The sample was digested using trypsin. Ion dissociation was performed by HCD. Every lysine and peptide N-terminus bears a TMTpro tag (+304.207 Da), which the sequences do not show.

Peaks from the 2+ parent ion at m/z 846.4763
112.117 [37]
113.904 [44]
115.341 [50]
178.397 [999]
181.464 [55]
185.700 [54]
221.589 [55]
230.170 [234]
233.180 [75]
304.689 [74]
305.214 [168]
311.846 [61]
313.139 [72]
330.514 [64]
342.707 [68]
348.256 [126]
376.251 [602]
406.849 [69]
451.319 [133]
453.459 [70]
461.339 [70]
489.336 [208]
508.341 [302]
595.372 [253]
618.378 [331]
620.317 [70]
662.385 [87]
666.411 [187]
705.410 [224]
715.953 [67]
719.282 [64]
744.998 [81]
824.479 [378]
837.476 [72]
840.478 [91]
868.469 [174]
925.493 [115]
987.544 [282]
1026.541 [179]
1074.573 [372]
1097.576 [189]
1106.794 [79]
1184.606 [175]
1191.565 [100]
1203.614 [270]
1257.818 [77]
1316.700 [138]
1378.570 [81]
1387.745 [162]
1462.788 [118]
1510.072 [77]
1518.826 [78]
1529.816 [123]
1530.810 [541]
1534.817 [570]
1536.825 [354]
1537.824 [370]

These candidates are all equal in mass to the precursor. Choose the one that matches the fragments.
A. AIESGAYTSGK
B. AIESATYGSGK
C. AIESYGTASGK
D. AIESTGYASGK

C = AIESYGTASGK. The counts of b and y ions that match are 13 for A, 13 for B, 18 for C and 15 for D.

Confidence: 99%
Peak labels:
- y1, 451.319
- y2, 508.341
- y3, 595.372
- y4, 666.411
- y6, 824.479
- y7, 987.544
- y8, 1074.573
- y9, 1203.614
- y10, 1316.700
- b1, 376.251
- b2, 489.336
- b3, 618.378
- b4, 705.410
- b5, 868.469
- b6, 925.493
- b7, 1026.541
- b8, 1097.576
- b9, 1184.606
- a1, 348.256
- a2, 461.339
- a5, 840.478
- precursor-H2O++, 837.476
- whole tag, 305.214